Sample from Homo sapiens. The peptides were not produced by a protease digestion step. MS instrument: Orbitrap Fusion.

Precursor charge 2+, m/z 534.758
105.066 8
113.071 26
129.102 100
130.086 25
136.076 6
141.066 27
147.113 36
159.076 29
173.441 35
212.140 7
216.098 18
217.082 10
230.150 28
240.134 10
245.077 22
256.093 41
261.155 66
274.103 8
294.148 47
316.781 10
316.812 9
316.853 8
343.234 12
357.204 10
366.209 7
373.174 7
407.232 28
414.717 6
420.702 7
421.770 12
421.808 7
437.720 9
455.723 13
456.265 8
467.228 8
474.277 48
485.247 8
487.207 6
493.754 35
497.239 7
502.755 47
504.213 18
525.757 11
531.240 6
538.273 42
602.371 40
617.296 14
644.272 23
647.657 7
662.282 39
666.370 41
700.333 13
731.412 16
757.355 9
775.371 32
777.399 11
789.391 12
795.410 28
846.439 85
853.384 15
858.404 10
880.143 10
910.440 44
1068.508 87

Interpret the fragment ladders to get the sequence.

The precursor ion at m/z 534.758 carries charge 2+, so its neutral mass is 1067.501 Da.

The y series is read from the C-terminus and starts from water plus a proton (19.018):
y1 147.113: +128.095 = K
y2 294.148: +147.035 = M(+15.99)
y3 407.232: +113.084 = L/I
y4 538.273: +131.041 = M
y5 666.370: +128.097 = K
y6 795.410: +129.040 = E
y7 910.440: +115.030 = D
Subtract the last y ion from the whole peptide (MH+): 158.07 = a gap, perhaps A + S, or G + T

Beginning at a proton (1.007), read the b ions from the N-terminus:
b2 159.076: +158.069 = a gap, perhaps A + S, or G + T
b3 274.103: +115.027 = D
b5 531.240: +257.137 = a gap, perhaps E + K, or R + T
b6 662.282: +131.042 = M
b7 775.371: +113.089 = L/I
From the final b ion to the full peptide (MH+, water subtracted): 275.13 = a gap, perhaps F + Q, or K + M(+15.99)

The steps fix [158.069 Da]DEKMLM[+15.9949]K, where a mass stands for residues that they leave open. L stands for leucine or isoleucine, which have the same mass.

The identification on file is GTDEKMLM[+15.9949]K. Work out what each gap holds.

GT accounts for the 158.069 gap (calc. 158.069).
Its calculated mass is 1067.499 Da, and the precursor gives 1067.501.

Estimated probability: 99%
Marked peaks: y1+ 147.113 | y2+ 294.148 | y3+ 407.232 | y4+ 538.273 | y5+ 666.370 | y6+ 795.410 | y7+ 910.440 | y7++ 455.723 | b2+ 159.076 | b3+ 274.103 | b5+ 531.240 | b6+ 662.282 | b7+ 775.371 | y1-H2O+ 129.102 | y1-NH3+ 130.086 | y2-CH4SO+ 230.150 | y3-CH4SO+ 343.234 | y4-CH4SO+ 474.277 | y5-CH4SO+ 602.371 | y6-CH4SO+ 731.412 | y6-H2O+ 777.399 | y7-CH4SO+ 846.439 | y8-H2O++ 497.239 | b2-H2O+ 141.066 | b3-H2O+ 256.093 | b6-H2O+ 644.272 | b7-H2O+ 757.355 | b8-CH4SO+ 858.404 | precursor-CH4SO++ 502.755 | precursor-H2O++ 525.757 | precursor+ 1068.508 | int(DEK) 373.174 | int(DEKM) 504.213